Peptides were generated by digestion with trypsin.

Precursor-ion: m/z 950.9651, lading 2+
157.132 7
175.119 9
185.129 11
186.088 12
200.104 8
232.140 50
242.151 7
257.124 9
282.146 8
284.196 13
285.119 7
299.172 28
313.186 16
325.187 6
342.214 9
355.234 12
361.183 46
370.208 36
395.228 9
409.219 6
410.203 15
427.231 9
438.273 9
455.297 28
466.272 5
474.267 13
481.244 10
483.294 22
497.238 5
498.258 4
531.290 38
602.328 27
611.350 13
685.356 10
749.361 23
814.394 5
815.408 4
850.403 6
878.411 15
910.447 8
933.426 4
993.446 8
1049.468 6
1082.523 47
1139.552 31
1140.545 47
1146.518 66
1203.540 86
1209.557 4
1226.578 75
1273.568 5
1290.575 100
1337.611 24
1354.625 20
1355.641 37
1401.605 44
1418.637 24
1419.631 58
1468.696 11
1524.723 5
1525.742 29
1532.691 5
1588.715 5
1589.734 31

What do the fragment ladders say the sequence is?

Precursor neutral mass is 1899.916 Da (m/z 950.9651, charge state 2+).

The y series is read from the C-terminus and starts from water plus a proton (19.018):
y1 175.119: +156.101 = R
y2 232.140: +57.021 = G
y3 361.183: +129.043 = E
y4 474.267: +113.084 = L/I
y5 531.290: +57.023 = G
y6 602.328: +71.038 = A
y7 749.361: +147.033 = M(+15.99)
y8 878.411: +129.050 = E
y10 1049.468: +171.057 = possibly G + N (order not shown)
y11 1146.518: +97.050 = P
y12 1203.540: +57.022 = G
y13 1290.575: +87.035 = S
y14 1418.637: +128.062 = Q
Gap between the last y ion and the whole peptide (MH+): 482.29 = a gap that this step does not resolve

b series (read from the N-terminus; start 1.007, a proton):
b2 185.129: +184.122 = possibly A + L/I (order not shown)
b3 313.186: +128.057 = Q
b4 370.208: +57.022 = G
b5 483.294: +113.086 = L/I
b6 611.350: +128.056 = Q

Putting the steps together: <gap 184.122>QGLQSGP<gap 171.057>EM[+15.9949]AGLEGR. This is not a full sequence. Leu and Ile weigh the same, so both are written L.

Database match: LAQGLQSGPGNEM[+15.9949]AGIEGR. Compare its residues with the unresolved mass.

- LA: calculated 184.121, observed 184.122
- GN: calculated 171.064, observed 171.057
Whole peptide: calculated 1899.911 Da, measured 1899.916.

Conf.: 99%
Peak assignments:
* 157.132 = a(2)
* 175.119 = y(1)
* 185.129 = b(2)
* 186.088 = QG internal
* 200.104 = AQ internal
* 232.140 = y(2)
* 242.151 = LQ internal
* 257.124 = AQG internal
* 299.172 = QGL internal
* 313.186 = b(3)
* 342.214 = a(4)
* 361.183 = y(3)
* 370.208 = b(4)
* 427.231 = QGLQ internal
* 455.297 = a(5)
* 474.267 = y(4)
* 483.294 = b(5)
* 531.290 = y(5)
* 602.328 = y(6)
* 611.350 = b(6)
* 749.361 = y(7)
* 878.411 = y(8)
* 1049.468 = y(10)
* 1082.523 = y(11)-CH4SO
* 1146.518 = y(11)
* 1203.540 = y(12)
* 1226.578 = y(13)-CH4SO
* 1290.575 = y(13)
* 1354.625 = y(14)-CH4SO
* 1401.605 = y(14)-NH3
* 1418.637 = y(14)